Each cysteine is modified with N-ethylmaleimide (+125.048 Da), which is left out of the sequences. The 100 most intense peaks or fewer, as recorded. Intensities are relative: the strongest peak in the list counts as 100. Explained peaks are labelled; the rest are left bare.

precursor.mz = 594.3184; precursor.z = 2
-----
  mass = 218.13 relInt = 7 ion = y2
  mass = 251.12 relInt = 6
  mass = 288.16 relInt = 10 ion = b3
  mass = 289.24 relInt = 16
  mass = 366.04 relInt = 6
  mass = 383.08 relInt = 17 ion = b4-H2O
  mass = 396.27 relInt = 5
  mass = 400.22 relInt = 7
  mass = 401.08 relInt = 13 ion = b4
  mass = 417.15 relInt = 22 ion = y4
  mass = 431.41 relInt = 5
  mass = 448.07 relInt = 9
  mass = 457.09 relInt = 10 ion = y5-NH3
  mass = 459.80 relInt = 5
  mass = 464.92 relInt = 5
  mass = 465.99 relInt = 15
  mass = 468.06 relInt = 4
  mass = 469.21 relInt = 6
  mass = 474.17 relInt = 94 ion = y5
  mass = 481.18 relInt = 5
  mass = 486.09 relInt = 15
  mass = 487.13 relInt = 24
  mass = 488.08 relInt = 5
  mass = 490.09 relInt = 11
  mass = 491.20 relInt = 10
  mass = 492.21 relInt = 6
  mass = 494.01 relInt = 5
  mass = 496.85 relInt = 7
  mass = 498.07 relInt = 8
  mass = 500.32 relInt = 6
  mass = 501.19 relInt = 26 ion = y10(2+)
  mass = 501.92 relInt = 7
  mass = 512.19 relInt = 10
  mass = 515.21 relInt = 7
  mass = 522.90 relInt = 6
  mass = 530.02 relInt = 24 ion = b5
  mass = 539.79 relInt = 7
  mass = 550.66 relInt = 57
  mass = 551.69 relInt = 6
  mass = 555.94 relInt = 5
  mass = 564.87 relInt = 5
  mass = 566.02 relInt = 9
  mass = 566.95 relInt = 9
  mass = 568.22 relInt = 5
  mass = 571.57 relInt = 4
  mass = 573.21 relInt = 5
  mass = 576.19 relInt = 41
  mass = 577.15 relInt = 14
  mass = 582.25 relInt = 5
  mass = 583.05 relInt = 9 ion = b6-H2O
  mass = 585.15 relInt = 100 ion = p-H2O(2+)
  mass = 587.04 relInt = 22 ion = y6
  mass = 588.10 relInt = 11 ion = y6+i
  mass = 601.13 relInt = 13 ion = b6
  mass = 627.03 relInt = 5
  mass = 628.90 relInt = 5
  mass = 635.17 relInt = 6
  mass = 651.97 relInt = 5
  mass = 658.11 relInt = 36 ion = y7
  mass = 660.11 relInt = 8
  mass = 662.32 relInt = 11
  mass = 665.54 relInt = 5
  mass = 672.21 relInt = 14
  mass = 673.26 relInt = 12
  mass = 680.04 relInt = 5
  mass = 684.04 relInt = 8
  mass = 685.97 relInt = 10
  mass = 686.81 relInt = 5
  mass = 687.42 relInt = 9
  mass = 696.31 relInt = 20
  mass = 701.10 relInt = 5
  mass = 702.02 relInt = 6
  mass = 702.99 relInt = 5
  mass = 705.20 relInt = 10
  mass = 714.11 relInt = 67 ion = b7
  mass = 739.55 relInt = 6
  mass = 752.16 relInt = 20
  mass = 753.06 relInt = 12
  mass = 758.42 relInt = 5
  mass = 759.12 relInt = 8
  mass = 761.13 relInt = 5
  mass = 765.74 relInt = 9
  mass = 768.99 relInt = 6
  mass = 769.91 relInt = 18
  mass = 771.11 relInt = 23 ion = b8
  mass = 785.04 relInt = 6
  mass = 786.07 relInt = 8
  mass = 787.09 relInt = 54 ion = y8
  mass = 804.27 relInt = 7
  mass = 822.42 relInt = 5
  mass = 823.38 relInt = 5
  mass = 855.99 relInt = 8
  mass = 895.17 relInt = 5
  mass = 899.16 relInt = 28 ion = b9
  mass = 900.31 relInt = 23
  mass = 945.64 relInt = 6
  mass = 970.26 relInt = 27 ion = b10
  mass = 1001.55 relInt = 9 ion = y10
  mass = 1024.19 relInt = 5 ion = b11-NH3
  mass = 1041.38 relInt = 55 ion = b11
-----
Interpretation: DATLEALGQAAK (prob. 0.99)
Modified residues: none | Molecular formula: C50H86N14O19 | Theoretical neutral mass: 1186.6194 Da | Error: +2.4 ppm | Observed mass: 1186.622 Da

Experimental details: Protein digestion was performed with trypsin. Mass spectrometer: Orbitrap Fusion Lumos. Fragmentation method: CID. Expect fragment mass errors of up to 0.5 m/z.